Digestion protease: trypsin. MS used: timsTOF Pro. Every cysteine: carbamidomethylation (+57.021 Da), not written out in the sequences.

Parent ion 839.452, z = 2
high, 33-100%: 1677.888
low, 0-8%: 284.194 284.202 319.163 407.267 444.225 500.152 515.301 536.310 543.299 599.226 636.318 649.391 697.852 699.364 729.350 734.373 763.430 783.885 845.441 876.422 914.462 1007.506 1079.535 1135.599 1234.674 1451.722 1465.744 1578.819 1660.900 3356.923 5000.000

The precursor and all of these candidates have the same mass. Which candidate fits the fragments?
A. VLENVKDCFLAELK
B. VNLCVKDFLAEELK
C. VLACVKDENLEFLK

C - VLACVKDENLEFLK. Matching the b and y ions to the spectrum gives 2 for A, 1 for B and 14 for C.

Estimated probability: 99%
Annotated peaks: 284.194: b3+; 407.267: y3+; 444.225: b4+; 515.301: a5+; 536.310: y4+; 543.299: b5+; 636.318: b11++; 649.391: y5+; 697.852: y11++; 763.430: y6+; 1007.506: y8+; 1135.599: y9+; 1234.674: y10+; 1465.744: y12+; 1578.819: y13+; 1677.888: parent+